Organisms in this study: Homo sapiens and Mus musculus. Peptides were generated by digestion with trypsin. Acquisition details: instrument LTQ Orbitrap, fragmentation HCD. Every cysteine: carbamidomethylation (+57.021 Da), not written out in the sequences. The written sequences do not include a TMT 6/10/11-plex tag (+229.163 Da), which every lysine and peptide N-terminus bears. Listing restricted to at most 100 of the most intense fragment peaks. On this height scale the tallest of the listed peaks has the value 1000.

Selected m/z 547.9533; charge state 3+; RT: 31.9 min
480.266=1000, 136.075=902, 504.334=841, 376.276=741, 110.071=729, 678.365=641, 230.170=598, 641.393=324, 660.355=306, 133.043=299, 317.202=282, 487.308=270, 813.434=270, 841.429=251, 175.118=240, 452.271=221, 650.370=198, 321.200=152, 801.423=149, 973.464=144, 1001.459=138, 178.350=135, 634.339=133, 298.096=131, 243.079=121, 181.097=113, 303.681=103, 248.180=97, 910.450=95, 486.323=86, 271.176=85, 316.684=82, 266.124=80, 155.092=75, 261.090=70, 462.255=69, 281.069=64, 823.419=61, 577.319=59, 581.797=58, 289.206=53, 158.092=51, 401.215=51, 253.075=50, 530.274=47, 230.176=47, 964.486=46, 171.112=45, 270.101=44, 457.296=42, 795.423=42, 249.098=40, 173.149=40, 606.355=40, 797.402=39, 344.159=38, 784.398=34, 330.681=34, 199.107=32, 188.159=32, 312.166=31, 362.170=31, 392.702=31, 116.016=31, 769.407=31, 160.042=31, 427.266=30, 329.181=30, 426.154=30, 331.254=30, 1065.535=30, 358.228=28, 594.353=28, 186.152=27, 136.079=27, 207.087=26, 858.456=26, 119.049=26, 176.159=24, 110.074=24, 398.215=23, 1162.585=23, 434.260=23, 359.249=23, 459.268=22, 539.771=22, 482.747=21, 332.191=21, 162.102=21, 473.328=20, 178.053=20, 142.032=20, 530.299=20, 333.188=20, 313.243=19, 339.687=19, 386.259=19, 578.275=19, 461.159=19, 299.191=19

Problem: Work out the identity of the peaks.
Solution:
110.071	imm H
133.043	imm C(cam)
136.075	imm Y
171.112	int PT-CO
181.097	int PT-H2O
199.107	int PT
230.170	whole tag
266.124	int HQ
270.101	int CH-CO
289.206	a1+
298.096	int CH
317.202	b1+
321.200	y3++
344.159	int YPT-H2O
359.249	y1-NH3+
362.170	int YPT
376.276	y1+
392.702	y4-NH3++
401.215	y4++
426.154	int CHQ
452.271	a2+
461.159	int YCH
462.255	b2-H2O+
480.266	b2+
482.747	y5++
486.323	y2-H2O+
487.308	y2-NH3+
504.334	y2+
577.319	b3+
581.797	y7++
641.393	y3+
650.370	a4+
660.355	b4-H2O+
678.365	b4+
784.398	y4-NH3+
801.423	y4+
813.434	a5+
823.419	b5-H2O+
841.429	b5+
964.486	y5+
973.464	a6+
1001.459	b6+
1065.535	y6+
1162.585	y7+

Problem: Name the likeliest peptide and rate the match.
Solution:
* SYPTYCHQK 99%

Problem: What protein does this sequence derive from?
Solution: Complement factor I (Cfi, Q61129, Mus musculus), residues 84 to 92.